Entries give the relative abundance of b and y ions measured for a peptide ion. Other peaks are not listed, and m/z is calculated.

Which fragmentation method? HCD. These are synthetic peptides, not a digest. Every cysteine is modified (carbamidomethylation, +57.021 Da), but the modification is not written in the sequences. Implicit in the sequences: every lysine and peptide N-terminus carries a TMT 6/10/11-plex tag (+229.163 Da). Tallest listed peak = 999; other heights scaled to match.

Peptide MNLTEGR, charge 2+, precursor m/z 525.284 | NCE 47
```
175.119: 729 (y_1)
232.140: 999 (y_2)
361.211: 300 (b_1)
462.231: 110 (y_4)
475.254: 969 (b_2)
575.315: 90 (y_5)
588.338: 310 (b_3)
689.385: 230 (b_4)
818.428: 50 (b_5)
```

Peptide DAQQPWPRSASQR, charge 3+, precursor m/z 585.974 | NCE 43
```
175.119: 769 (y_1)
303.178: 50 (y_2)
345.197: 400 (b_1)
390.210: 50 (y_3)
401.220: 130 (y_7++)
416.234: 649 (b_2)
461.247: 80 (y_4)
494.260: 20 (y_8++)
542.786: 160 (y_9++)
544.293: 999 (b_3)
548.279: 220 (y_5)
604.822: 30 (b_8++)
606.815: 30 (y_10++)
648.338: 20 (b_9++)
670.845: 40 (y_11++)
672.351: 709 (b_4)
683.857: 30 (b_10++)
706.363: 430 (y_12++)
727.373: 50 (b_11++)
769.404: 40 (b_5)
791.402: 60 (b_12++)
955.484: 30 (b_6)
1084.565: 10 (y_9)
```

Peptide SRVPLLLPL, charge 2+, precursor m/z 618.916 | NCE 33
```
229.155: 999 (y_2)
342.239: 70 (y_3)
391.758: 40 (b_5++)
448.300: 280 (b_6++)
473.303: 20 (b_2)
504.842: 859 (b_7++)
553.368: 110 (b_8++)
572.372: 20 (b_3)
782.509: 30 (b_5)
895.593: 170 (b_6)
1008.677: 440 (b_7)
```

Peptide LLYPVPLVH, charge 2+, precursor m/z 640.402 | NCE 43
```
156.077: 999 (y_1)
255.145: 130 (y_2)
343.254: 330 (b_1)
456.338: 460 (b_2)
465.282: 60 (y_4)
619.402: 869 (b_3)
716.454: 110 (b_4)
815.523: 480 (b_5)
912.576: 20 (b_6)
1025.660: 70 (b_7)
1124.728: 20 (b_8)
```

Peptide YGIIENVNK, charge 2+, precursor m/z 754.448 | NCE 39
```
376.276: 569 (y_1)
393.234: 619 (b_1)
450.255: 969 (b_2)
473.282: 80 (y_6++)
490.319: 639 (y_2)
563.339: 999 (b_3)
589.387: 270 (y_3)
676.423: 410 (b_4)
703.430: 400 (y_4)
805.466: 360 (b_5)
832.473: 350 (y_5)
919.509: 370 (b_6)
945.557: 260 (y_6)
1018.577: 150 (b_7)
1058.641: 50 (y_7)
1115.662: 200 (y_8)
1132.620: 80 (b_8)
```

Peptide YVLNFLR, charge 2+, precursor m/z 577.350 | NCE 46
```
175.119: 999 (y_1)
288.203: 100 (y_2)
393.234: 809 (b_1)
435.271: 80 (y_3)
492.302: 999 (b_2)
549.314: 80 (y_4)
605.386: 719 (b_3)
662.398: 100 (y_5)
719.429: 809 (b_4)
761.467: 120 (y_6)
866.497: 60 (b_5)
```

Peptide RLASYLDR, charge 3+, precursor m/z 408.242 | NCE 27
```
175.119: 559 (y_1)
193.639: 100 (b_1++)
250.181: 20 (b_2++)
283.650: 30 (y_4++)
285.700: 20 (b_3++)
290.146: 80 (y_2)
327.166: 20 (y_5++)
329.216: 50 (b_4++)
386.271: 20 (b_1)
403.230: 250 (y_3)
410.748: 130 (b_5++)
467.290: 140 (b_6++)
524.803: 999 (b_7++)
566.293: 140 (y_4)
653.325: 120 (y_5)
724.362: 40 (y_6)
820.488: 30 (b_5)
837.446: 20 (y_7)
```

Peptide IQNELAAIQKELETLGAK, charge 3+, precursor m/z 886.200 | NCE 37
```
343.254: 946 (b_1)
376.276: 999 (y_1)
447.313: 173 (y_2)
471.313: 253 (b_2)
504.334: 759 (y_3)
585.356: 200 (b_3)
617.418: 360 (y_4)
714.398: 386 (b_4)
718.466: 506 (y_5)
723.950: 173 (y_9++)
784.482: 386 (b_10++)
787.980: 266 (y_10++)
827.482: 320 (b_5)
844.522: 146 (y_11++)
847.509: 306 (y_6)
849.004: 480 (b_11++)
880.040: 186 (y_12++)
898.520: 346 (b_6)
905.546: 320 (b_12++)
915.559: 186 (y_13++)
960.593: 253 (y_7)
969.557: 386 (b_7)
970.067: 533 (b_13++)
972.101: 146 (y_14++)
1020.591: 213 (b_14++)
1077.133: 120 (b_15++)
1082.641: 173 (b_8)
1089.635: 107 (y_8)
1093.643: 160 (y_16++)
1157.673: 266 (y_17++)
```

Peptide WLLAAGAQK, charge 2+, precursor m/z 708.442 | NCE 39
```
376.276: 869 (y_1)
416.250: 999 (b_1)
504.334: 270 (y_2)
529.334: 939 (b_2)
575.371: 170 (y_3)
632.393: 559 (y_4)
642.418: 609 (b_3)
703.430: 639 (y_5)
713.455: 509 (b_4)
774.467: 729 (y_6)
784.492: 190 (b_5)
841.513: 130 (b_6)
887.551: 599 (y_7)
912.550: 110 (b_7)
1000.635: 220 (y_8)
1040.609: 130 (b_8)
```